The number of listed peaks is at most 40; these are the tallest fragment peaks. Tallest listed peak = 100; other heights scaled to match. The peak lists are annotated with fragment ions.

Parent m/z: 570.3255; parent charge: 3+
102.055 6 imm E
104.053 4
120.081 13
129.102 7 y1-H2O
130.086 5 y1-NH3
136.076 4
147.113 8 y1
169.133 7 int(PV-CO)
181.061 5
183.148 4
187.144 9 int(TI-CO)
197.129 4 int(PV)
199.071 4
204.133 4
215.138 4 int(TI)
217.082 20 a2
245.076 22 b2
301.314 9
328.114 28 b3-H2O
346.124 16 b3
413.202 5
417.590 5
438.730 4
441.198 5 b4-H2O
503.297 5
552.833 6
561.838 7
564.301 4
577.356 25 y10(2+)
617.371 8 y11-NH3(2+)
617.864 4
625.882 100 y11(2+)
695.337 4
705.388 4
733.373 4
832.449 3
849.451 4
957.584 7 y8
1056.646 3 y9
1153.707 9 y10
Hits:
1) DETIPPVSLLRNQVK, 0.99
Modifications: none | Theoretical neutral mass: 1707.9519 Da | Error: +1.6 ppm | Explained intensity: 73% | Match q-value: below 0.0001 | Protein: Acyl-coenzyme A thioesterase 2, mitochondrial (Acot2, Q9QYR9) | Species: Mus musculus

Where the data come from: Species sampled: Mus musculus. Recorded for this sample: strain: C57BL/10J; extract: SDS lysate, MED FASP LysC and trypsin digest. The protein sample was treated with trypsin for digestion. MS/MS on Q Exactive HF, fragmentation by HCD.